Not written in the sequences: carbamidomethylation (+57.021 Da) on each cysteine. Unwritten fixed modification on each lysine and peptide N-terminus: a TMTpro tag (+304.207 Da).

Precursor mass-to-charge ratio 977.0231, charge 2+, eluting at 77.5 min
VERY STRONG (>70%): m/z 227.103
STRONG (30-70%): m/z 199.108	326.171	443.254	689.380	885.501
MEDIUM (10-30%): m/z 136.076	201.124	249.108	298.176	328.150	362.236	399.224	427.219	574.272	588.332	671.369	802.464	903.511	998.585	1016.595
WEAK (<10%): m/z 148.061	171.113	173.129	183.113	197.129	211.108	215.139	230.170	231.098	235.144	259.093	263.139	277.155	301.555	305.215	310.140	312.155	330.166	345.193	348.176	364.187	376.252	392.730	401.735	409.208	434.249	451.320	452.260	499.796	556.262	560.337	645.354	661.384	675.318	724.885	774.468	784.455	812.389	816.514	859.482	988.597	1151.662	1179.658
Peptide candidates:
  GPETLTLYVTPEVTE	almost certain
Mods: only the fixed ones
Chemical formula: C82[13C]7H142N16[15N]2O30
Monoisotopic mass: 1952.0315 Da
Cleavages seen: 12 of 14
From protein: Serine protease HTRA2, mitochondrial (Htra2, F7FLZ6)
Residues: 444-458
Species: Rattus norvegicus
Ions assigned:
PEV internal	326.171
b6-H2O	885.501
b4	689.380
PET internal	328.150
b3	588.332
b6	903.511
VTPE internal	427.219
y5	574.272
Imm-Y	136.076
y2	249.108
b5	802.464
b7	1016.595
b7-H2O	998.585
b4-H2O	671.369
VTP internal	298.176
b1	362.236
PET-H2O internal	310.140
y1	148.061
b8	1179.658
y3-H2O	330.166
y3	348.176
tag ion	305.215
a5	774.468
YVT internal	364.187
y2-H2O	231.098
b5-H2O	784.455
y5-H2O	556.262
a8	1151.662
a3	560.337
a4	661.384
y6	675.318
a7	988.597

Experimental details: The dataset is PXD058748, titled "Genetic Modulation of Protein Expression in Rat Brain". The sample was prepared from Rattus norvegicus. Conditions of this sample: material: whole brain. Proteins were digested with trypsin. Which instrument and fragmentation? Orbitrap Fusion and HCD.